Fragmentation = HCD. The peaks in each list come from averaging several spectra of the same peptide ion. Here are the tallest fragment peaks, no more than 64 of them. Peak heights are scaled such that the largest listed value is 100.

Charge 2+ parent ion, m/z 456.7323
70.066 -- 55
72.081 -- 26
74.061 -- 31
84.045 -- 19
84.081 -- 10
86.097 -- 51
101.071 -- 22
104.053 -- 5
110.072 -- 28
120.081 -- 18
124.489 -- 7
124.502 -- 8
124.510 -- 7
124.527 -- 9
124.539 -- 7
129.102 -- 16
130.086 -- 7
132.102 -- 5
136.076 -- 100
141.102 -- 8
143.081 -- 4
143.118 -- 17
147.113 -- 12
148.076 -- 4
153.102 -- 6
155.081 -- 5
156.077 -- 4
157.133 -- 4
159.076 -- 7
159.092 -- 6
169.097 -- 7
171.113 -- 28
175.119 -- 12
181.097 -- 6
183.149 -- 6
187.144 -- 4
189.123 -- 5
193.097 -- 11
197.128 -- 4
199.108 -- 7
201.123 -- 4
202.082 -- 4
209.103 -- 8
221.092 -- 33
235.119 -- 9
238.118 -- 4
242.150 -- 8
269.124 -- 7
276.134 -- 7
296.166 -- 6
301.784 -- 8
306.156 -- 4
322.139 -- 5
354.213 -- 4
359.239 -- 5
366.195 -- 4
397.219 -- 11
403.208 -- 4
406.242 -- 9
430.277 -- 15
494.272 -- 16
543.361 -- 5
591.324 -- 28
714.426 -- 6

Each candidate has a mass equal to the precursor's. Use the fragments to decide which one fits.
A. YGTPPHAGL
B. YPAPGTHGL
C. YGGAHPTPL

(A)
Matched fragment ions of the b and y series: 8 for A, 2 for B and 2 for C.

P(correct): 99%
Peak annotations: y1 = 132.102, y2 = 189.123, y4 = 397.219, y5 = 494.272, y6 = 591.324, y6++ = 296.166, b2 = 221.092, b3 = 322.139, y2-H2O = 171.113, y3-H2O = 242.150, y8-H2O++ = 366.195, a2 = 193.097, int. GT = 159.076, int. TP-H2O = 181.097, int. TP = 199.108, int. HA = 209.103, int. PH = 235.119, int. PHA = 306.156, int. PPHA = 403.208, Imm-P = 70.066, Imm-T = 74.061, Imm-L/I = 86.097, Imm-H = 110.072, Imm-Y = 136.076